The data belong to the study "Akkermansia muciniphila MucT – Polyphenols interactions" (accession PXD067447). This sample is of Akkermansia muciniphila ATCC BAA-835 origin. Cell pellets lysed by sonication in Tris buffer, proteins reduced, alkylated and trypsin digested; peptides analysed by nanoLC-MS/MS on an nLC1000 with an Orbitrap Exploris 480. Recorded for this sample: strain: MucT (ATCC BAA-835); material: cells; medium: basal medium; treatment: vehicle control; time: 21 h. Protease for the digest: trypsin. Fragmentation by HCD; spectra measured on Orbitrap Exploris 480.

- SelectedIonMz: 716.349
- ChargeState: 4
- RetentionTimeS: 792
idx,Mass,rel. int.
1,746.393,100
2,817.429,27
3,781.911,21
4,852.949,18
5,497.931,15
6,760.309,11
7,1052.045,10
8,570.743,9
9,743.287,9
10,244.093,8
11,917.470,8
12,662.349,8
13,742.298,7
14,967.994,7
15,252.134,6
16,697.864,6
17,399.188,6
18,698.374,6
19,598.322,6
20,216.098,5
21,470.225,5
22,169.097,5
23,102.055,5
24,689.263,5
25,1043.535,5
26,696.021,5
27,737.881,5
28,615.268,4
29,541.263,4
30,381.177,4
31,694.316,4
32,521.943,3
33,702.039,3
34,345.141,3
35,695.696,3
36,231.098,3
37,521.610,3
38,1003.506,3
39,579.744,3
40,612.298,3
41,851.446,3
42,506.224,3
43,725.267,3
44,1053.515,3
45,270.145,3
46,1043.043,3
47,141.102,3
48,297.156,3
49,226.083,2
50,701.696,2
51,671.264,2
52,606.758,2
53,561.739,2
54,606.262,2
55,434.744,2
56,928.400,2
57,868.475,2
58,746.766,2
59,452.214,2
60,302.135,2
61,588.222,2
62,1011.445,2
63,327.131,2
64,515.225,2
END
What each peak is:
102.06  imm(E)
141.10  internal-AP-CO
169.10  internal-AP
216.10  a(2)
226.08  b(2)-H2O
231.10  internal-ET
244.09  b(2)
252.13  internal-TAP-H2O
270.15  internal-TAP
297.16  internal-PAQ
302.14  internal-ATE
327.13  b(3)-H2O
345.14  b(3)
399.19  internal-PATE
434.74  y(9)²⁺
470.23  internal-PATEA
497.93  y(15)³⁺
521.61  y(16)³⁺
521.94  y(16)³⁺ iso1
541.26  internal-PATEAA
588.22  b(5)
598.32  y(12)²⁺
662.35  y(13)²⁺
671.26  b(6)-H2O
697.86  y(14)²⁺
701.70  y(22)³⁺
737.88  y(15)-NH3²⁺
742.30  b(7)-H2O
743.29  b(7)-NH3
746.39  y(15)²⁺
760.31  b(7)
781.91  y(16)²⁺
817.43  y(17)²⁺
851.45  y(9)-NH3
852.95  y(18)²⁺
868.48  y(9)
917.47  y(19)²⁺
928.40  b(9)
967.99  y(20)²⁺
1003.51  y(21)²⁺
1011.45  b(10)-H2O
1043.04  y(22)-H2O²⁺
1043.54  y(22)-NH3²⁺
1052.05  y(22)²⁺
Top hit: NETENTAPATEAAAPAQAQQPATGGRGPR, 0.99
Formula: C116H188N40O45 | Explained intensity: 84% | Source protein: Small ribosomal subunit protein uS5 (rpsE, A0A2N8I790) | Protein positions: 3-31 | Measured neutral mass: 2861.367 Da | Specificity: one end was not made by the enzyme | Order taken from the database: N1-E2, E4-N5, T6-A7, A18-Q20, P21-R29